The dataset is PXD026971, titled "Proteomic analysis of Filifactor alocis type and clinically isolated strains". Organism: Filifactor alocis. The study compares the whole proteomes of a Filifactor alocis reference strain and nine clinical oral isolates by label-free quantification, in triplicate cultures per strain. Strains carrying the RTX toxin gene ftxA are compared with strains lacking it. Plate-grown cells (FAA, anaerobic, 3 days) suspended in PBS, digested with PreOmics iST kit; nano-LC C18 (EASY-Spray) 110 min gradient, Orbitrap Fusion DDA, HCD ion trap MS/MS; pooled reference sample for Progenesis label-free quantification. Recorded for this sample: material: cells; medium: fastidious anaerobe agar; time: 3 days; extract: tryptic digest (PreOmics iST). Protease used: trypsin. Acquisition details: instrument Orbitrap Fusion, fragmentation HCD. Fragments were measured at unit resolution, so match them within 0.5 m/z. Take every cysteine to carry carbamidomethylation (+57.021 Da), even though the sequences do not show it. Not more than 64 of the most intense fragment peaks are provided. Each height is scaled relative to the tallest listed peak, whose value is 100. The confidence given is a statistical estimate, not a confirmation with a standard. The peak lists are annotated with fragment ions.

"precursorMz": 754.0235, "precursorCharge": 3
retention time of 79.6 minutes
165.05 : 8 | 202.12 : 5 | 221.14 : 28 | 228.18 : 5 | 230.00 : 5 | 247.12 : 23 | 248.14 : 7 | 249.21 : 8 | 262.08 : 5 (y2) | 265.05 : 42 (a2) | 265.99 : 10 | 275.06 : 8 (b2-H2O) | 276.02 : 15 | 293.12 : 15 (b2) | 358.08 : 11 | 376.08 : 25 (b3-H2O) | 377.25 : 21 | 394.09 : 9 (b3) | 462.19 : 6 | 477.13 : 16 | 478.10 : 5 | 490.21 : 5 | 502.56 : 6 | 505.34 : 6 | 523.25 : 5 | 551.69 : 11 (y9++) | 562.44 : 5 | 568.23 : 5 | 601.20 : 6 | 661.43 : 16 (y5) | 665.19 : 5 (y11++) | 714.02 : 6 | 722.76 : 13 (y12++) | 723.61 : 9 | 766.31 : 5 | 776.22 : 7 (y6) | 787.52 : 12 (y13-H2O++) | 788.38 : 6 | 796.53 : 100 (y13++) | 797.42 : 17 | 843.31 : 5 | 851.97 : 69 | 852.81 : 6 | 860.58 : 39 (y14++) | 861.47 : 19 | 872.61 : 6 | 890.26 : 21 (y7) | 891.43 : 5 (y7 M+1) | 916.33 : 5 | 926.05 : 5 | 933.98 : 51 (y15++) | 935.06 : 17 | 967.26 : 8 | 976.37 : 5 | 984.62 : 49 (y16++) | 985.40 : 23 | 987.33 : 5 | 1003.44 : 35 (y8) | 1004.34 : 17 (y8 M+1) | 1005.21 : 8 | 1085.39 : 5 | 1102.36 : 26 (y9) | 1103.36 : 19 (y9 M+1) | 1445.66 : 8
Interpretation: EYTFQFDNIVLNDNREDK (99%)
PTMs: none | Calculated monoisotopic mass: 2259.0444 Da | Share of listed intensity explained: 54% | Backbone bonds with an ion: 12 of 17 | From protein: Uncharacterized protein (HMPREF0389_01345, D6GTA7) | Measured neutral mass: 2259.049 Da | Order taken from the database: E1-Y2, N8-I9, N14-E16, D17-K18